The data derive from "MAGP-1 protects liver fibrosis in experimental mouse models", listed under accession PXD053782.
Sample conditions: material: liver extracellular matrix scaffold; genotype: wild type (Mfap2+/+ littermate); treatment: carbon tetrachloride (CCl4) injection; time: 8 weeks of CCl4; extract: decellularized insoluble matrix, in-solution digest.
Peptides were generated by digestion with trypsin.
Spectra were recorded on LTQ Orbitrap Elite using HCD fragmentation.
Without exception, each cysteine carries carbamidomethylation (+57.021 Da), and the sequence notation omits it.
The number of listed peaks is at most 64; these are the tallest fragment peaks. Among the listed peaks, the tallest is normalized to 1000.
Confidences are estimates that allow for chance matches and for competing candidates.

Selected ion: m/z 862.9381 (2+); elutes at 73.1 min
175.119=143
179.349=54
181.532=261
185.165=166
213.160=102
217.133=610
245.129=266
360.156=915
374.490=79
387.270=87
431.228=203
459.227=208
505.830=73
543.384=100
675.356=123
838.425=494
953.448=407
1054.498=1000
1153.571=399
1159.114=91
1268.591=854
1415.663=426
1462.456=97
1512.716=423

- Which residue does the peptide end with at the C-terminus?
  It is arginine (R).

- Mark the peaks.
  175.12 -> y1+; 185.17 -> a2+; 213.16 -> b2+; 217.13 -> internal PF-CO; 245.13 -> internal PF; 360.16 -> internal PFN[Deamidated]; 387.27 -> y3+; 459.23 -> internal PFN[Deamidated]V; 675.36 -> y5+; 838.43 -> y6+; 953.45 -> y7+; 1054.50 -> y8+; 1153.57 -> y9+; 1268.59 -> y10+; 1415.66 -> y11+; 1512.72 -> y12+

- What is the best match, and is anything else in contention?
  VLPFN[Deamidated]VTDYCQLVR
ID confidence: 99%

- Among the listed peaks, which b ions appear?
  b2.

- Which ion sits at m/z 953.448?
  mz=953.448; ion=y7+; description=the last 7 residues (DYCQLVR), charge 1+

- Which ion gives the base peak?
  m/z 1054.498 is due to y8+, that is, the last 8 residues (TDYCQLVR), charge 1+.

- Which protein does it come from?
  Fibrillin-1 (Fbn1, Q61554), residues 446 to 459.